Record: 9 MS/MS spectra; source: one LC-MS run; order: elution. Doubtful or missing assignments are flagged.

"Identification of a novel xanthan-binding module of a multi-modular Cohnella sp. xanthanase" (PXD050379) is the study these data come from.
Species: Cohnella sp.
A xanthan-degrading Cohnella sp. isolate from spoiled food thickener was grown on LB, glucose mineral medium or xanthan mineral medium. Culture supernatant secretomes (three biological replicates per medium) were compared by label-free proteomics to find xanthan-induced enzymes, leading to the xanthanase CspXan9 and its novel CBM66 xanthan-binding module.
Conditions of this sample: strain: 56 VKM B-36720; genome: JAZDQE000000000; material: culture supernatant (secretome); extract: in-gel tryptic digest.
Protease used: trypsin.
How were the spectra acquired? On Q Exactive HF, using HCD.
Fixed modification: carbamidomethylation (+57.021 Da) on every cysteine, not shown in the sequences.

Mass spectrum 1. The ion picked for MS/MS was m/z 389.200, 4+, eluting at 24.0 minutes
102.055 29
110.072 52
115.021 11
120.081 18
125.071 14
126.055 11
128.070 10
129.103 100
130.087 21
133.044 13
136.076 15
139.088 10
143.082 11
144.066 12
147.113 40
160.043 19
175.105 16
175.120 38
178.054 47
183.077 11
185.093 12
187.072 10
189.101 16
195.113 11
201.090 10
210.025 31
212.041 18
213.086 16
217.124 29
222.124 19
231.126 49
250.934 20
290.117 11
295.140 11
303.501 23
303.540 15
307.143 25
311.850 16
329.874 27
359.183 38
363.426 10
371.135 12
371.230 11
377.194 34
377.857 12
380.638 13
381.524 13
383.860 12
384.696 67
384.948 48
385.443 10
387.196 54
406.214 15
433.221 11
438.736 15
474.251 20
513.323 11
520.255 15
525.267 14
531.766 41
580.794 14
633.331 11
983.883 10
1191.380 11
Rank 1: EKHPDADKLNVCK
How sure: confident, 99%
Alternatives: none
Chemical formula: C65H108N20O22S
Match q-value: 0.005
Neutral mass: 1552.771 Da
Labelled peaks: a1+ at 102.055, H immonium at 110.072, y1-H2O+ at 129.103, y1-NH3+ at 130.087, C(cam) immonium at 133.044, y1+ at 147.113, b3-H2O++ at 189.101, y2-NH3+ at 290.117, b5-H2O++ at 295.140, y2+ at 307.143, b3-H2O+ at 377.194, prec-H2O++++ at 384.696, prec-NH3++++ at 384.948, y10+++ at 387.196, y3+ at 406.214, y7++ at 438.736, y8++ at 474.251, y4+ at 520.255, y9++ at 531.766, y5+ at 633.331

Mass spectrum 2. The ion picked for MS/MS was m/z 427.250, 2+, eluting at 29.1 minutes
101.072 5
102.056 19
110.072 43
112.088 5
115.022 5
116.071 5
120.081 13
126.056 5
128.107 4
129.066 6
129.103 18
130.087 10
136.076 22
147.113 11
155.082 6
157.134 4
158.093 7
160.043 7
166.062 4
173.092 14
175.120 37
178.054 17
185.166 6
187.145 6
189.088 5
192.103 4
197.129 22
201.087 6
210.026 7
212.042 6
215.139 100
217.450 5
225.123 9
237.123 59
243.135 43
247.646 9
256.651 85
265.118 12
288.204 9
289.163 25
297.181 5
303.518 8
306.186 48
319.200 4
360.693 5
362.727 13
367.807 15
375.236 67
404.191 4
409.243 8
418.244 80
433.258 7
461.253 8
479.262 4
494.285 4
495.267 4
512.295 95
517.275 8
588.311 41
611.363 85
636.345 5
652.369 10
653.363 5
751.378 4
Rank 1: EIVHSLR
How sure: fairly confident, 95%
Alternatives: none
Chemical formula: C37H64N12O11
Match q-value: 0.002
Neutral mass: 852.485 Da
Labelled peaks: a1+ at 102.056, H immonium at 110.072, R-NH3 immonium at 112.088, y1-NH3+ at 158.093, y1+ at 175.120, a2+ at 215.139, b2-H2O+ at 225.123, b2+ at 243.135, y4-H2O++ at 247.646, y4++ at 256.651, y2+ at 288.204, y5-H2O++ at 297.181, y5++ at 306.186, y6++ at 362.727, y3+ at 375.236, prec-H2O++ at 418.244, b4-H2O+ at 461.253, b4+ at 479.262, y4-H2O+ at 494.285, y4-NH3+ at 495.267, y4+ at 512.295, y5+ at 611.363

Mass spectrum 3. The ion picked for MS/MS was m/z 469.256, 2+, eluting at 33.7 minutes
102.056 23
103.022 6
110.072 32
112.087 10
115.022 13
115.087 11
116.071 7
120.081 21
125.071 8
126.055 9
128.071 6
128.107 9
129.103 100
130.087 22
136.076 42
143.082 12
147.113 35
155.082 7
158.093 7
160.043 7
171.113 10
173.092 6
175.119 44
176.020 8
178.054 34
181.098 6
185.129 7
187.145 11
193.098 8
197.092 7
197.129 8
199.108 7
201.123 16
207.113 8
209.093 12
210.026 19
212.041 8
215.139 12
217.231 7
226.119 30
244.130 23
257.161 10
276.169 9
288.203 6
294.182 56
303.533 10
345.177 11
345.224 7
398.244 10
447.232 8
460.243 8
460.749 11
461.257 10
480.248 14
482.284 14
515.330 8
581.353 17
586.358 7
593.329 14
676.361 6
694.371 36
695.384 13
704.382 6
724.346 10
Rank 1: DKTIADFK
How sure: fairly confident, 85%
Alternatives: none
Chemical formula: C42H68N10O14
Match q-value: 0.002
Neutral mass: 936.497 Da
Labelled peaks: F immonium at 120.081, y1-H2O+ at 129.103, y1-NH3+ at 130.087, y1+ at 147.113, b2-H2O+ at 226.119, b2+ at 244.130, y2-H2O+ at 276.169, y2+ at 294.182, b3+ at 345.177, prec-H2O++ at 460.243, prec-NH3++ at 460.749, y4+ at 480.248, y5+ at 593.329, y6-H2O+ at 676.361, y6+ at 694.371

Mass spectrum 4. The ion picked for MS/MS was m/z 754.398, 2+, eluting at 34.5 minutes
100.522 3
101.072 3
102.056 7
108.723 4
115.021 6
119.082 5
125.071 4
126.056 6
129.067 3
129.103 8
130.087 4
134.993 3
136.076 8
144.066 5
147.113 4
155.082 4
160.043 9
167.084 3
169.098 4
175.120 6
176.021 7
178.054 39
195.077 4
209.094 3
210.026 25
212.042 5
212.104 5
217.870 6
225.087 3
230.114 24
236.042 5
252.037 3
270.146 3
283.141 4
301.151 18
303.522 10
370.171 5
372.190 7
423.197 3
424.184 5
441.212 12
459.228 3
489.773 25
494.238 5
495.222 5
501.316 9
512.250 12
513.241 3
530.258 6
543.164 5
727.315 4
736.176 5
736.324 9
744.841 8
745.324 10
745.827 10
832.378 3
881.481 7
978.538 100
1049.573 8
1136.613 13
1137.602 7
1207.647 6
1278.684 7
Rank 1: no confident match
Neutral mass: 1506.781 Da

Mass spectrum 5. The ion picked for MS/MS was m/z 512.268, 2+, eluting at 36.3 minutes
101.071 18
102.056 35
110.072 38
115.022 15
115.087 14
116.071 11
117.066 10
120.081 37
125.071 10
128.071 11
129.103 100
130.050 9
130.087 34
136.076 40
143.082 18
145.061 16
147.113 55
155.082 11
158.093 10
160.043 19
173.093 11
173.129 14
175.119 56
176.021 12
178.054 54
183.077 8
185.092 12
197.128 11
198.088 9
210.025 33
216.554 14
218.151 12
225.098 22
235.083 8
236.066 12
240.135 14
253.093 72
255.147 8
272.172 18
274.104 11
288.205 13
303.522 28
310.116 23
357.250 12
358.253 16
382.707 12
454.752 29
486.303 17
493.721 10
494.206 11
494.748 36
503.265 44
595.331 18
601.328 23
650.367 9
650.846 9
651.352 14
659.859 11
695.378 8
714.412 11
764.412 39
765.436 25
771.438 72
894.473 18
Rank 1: DHGIDLTPR
How sure: confident, 99%
Alternatives: none
Chemical formula: C43H70N14O15
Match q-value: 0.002
Neutral mass: 1022.521 Da
Labelled peaks: H immonium at 110.072, y1-NH3+ at 158.093, y1+ at 175.119, a2+ at 225.098, b2-H2O+ at 235.083, b2+ at 253.093, y2-NH3+ at 255.147, y2+ at 272.172, b3+ at 310.116, y8++ at 454.752, y4+ at 486.303, prec-H2O++ at 503.265, y5+ at 601.328, y6+ at 714.412, y7+ at 771.438

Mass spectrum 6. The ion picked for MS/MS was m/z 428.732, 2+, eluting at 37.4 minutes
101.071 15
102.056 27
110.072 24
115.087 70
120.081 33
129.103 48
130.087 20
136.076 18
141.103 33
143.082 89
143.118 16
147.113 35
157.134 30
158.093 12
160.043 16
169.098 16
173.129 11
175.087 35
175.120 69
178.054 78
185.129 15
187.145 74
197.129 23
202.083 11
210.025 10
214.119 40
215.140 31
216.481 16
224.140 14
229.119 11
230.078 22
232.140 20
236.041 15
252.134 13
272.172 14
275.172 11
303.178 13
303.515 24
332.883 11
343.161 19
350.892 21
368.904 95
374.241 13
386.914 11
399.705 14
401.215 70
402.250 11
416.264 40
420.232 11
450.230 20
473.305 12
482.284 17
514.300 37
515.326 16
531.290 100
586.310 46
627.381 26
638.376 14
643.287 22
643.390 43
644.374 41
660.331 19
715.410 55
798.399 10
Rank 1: NDLLPER
How sure: doubtful, 25%
Alternatives: none
Neutral mass: 855.449 Da
Labelled peaks: E immonium at 102.056, y1-NH3+ at 158.093, y1+ at 175.120, a2+ at 202.083, b2+ at 230.078, b3+ at 343.161, y3+ at 401.215, y4+ at 514.300, y5+ at 627.381

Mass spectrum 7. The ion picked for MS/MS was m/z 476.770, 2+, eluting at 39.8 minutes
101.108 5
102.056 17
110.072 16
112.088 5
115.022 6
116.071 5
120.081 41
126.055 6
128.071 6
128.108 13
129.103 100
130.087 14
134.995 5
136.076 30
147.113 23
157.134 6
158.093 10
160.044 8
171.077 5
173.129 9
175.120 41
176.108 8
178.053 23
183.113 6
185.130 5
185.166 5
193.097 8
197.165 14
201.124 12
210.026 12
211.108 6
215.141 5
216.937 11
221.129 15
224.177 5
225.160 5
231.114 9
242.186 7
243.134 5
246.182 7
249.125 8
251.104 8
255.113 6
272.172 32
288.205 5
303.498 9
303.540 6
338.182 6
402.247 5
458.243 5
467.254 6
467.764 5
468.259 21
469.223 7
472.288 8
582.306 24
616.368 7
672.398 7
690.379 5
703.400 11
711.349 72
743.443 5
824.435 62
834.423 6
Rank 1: KLELMYR
How sure: confident, 98%
Alternatives: none
Chemical formula: C43H73N11O11S
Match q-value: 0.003
Neutral mass: 951.525 Da
Labelled peaks: a1+ at 101.108, E immonium at 102.056, R-NH3 immonium at 112.088, Y immonium at 136.076, y1-NH3+ at 158.093, y1+ at 175.120, b2-H2O+ at 224.177, b2-NH3+ at 225.160, b2+ at 242.186, y2+ at 338.182, prec-H2O++ at 467.764, prec-NH3++ at 468.259, y3+ at 469.223, y4+ at 582.306, y5+ at 711.349, y6+ at 824.435

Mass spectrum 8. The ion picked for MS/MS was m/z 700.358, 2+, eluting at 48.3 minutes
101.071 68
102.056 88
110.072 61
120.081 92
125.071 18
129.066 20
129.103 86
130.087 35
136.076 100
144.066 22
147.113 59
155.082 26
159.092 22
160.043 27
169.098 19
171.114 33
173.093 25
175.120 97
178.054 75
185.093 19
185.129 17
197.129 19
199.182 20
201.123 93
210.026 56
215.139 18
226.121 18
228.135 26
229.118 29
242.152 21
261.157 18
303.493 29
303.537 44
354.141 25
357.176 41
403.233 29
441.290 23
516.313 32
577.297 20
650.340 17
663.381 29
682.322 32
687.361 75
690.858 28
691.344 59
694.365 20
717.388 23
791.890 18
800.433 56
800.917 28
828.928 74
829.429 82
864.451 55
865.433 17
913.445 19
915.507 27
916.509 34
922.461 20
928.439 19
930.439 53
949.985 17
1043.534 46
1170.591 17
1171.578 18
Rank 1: DIQLNEPQWTR
How sure: leaning, 70%
Alternatives: none
Neutral mass: 1398.701 Da
Labelled peaks: Q immonium at 101.071, E immonium at 102.056, W immonium at 159.092, y1+ at 175.120, a2+ at 201.123, b2+ at 229.118, b3+ at 357.176, y9-H2O++ at 577.297, y5+ at 687.361, prec-H2O++ at 691.344, y7+ at 930.439, y8+ at 1043.534, y9+ at 1171.578

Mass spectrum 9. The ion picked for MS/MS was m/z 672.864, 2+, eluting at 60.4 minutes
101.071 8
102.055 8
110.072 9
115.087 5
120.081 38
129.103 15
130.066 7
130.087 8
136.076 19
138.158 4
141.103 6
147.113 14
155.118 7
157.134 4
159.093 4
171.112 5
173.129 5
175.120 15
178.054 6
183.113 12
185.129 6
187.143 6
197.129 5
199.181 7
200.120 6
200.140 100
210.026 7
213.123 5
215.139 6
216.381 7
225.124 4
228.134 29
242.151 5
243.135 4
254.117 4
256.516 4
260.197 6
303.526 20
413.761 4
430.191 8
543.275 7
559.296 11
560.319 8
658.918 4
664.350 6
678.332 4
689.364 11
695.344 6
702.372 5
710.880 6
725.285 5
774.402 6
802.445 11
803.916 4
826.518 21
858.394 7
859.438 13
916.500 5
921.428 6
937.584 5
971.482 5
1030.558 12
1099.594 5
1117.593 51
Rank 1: NISDLIEHYLK
How sure: confident, 99%
Alternatives: none
Chemical formula: C61H97N15O19
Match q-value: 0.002
Neutral mass: 1343.713 Da
Labelled peaks: E immonium at 102.055, H immonium at 110.072, y1-H2O+ at 129.103, y1-NH3+ at 130.087, Y immonium at 136.076, y1+ at 147.113, a2+ at 200.140, int(IE-CO) at 215.139, int(IE-H2O) at 225.124, b2+ at 228.134, int(IE) at 243.135, y2+ at 260.197, b4+ at 430.191, b5+ at 543.275, y9++ at 559.296, y4+ at 560.319, prec-NH3++ at 664.350, y5+ at 689.364, y6+ at 802.445, y8+ at 1030.558, y9+ at 1117.593